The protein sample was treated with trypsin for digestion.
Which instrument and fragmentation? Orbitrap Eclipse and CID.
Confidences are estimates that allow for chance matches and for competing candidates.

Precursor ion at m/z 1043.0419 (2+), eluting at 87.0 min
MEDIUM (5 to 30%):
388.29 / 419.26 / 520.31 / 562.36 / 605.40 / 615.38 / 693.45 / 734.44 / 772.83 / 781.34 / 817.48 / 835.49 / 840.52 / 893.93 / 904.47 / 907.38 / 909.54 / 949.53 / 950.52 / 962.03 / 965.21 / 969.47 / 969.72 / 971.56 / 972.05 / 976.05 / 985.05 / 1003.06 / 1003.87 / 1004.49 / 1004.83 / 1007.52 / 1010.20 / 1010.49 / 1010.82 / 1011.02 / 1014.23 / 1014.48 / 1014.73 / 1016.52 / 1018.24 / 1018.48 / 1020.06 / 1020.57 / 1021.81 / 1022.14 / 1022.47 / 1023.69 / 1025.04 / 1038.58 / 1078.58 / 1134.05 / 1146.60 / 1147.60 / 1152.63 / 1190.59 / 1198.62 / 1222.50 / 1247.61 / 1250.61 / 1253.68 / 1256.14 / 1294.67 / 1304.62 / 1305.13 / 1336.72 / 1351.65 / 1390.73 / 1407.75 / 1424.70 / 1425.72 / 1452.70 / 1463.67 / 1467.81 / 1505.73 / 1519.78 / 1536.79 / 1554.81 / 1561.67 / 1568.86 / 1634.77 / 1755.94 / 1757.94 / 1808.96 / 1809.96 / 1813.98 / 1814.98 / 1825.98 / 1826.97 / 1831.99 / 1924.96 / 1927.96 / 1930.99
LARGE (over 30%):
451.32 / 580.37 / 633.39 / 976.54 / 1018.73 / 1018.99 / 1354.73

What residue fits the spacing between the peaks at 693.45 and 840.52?
A residue mass of 147.07, that of phenylalanine (F), matches the observed gap of 147.07.

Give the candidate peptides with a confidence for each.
{"(tmtpro)-NTITTNES(ph)FIEK(tmtpro)": "high, 99%"}

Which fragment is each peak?
y9-H3PO4 = 1354.73, y1 = 451.32, b3 = 633.39, y2 = 580.37, y5-H3PO4 = 909.54, y4 = 840.52, b11-H3PO4 = 1536.79, y8-H3PO4 = 1253.68, b8-H3PO4 = 1147.60, b7 = 1078.58, b4 = 734.44, y7-H3PO4 = 1152.63, b10-H3PO4 = 1407.75, b9-H3PO4 = 1294.67, y9 = 1452.70, b6 = 949.53, y3 = 693.45, b11 = 1634.77, b2 = 520.31, b1 = 419.26, b5 = 835.49, y10-H3PO4 = 1467.81, b10 = 1505.73, y11-H3PO4 = 1568.86, y5 = 1007.52, b5-H2O = 817.48, y8 = 1351.65, y6-H3PO4 = 1038.58, a3 = 605.40, y7 = 1250.61, y2-H2O = 562.36, b3-H2O = 615.38